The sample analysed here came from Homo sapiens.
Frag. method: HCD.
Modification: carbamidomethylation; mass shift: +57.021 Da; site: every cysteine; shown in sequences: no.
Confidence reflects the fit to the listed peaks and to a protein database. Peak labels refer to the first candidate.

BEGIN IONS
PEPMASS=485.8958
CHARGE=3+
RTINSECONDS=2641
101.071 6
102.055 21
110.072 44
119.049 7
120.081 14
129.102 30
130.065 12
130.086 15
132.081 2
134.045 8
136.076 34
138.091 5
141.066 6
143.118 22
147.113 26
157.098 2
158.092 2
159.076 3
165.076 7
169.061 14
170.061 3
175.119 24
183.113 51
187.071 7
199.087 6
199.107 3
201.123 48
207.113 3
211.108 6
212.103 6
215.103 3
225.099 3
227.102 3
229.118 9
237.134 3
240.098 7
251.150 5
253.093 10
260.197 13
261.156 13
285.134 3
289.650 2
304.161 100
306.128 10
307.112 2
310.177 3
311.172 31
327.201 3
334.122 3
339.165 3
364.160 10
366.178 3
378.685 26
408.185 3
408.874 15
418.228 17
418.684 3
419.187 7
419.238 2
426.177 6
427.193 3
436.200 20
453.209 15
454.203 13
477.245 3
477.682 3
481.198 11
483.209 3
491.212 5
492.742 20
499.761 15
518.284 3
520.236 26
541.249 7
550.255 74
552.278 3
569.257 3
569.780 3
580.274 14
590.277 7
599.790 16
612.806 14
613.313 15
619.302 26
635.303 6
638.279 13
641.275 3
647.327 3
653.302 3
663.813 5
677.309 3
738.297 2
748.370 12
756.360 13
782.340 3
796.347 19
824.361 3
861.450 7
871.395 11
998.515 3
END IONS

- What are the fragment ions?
  304.161 [y2], 550.255 [y9^2+], 183.113 [internal VT-18], 201.123 [internal VT], 110.072 [imm. H], 520.236 [y4], 378.685 [y6^2+], 619.302 [y5], 175.119 [y1], 102.055 [a1], 492.742 [y8^2+], 436.200 [y7^2+], 599.790 [y10^2+], 453.209 [internal DHVT], 169.061 [b2-18], 756.360 [y6], 871.395 [y7], 253.093 [internal DH], 229.118 [internal DL], 240.098 [b3-18], 187.071 [b2], 541.249 [y9-18^2+], 419.187 [y3], 635.303 [y11^2+], 663.813 [y12^2+], 159.076 [a2], 237.134 [internal HV], 215.103 [internal VD], 427.193 [y7-18^2+], 366.178 [internal LDH], 225.099 [internal DH-28], 339.165 [b4-18], 641.275 [b12^2+], 158.092 [y1-17]

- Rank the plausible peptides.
  #1 EGAVDLDHVTDER - almost certain

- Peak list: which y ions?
  y1, y2, y3, y4, y5, y6, y7, y8, y9, y10, y11 and y12.

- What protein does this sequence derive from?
  Neurobeachin-like protein 2 (NBEAL2, Q6ZNJ1), residues 2306 to 2318.

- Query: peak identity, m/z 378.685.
  The ion y6^2+ accounts for m/z 378.685: the last 6 residues (HVTDER), charge 2+.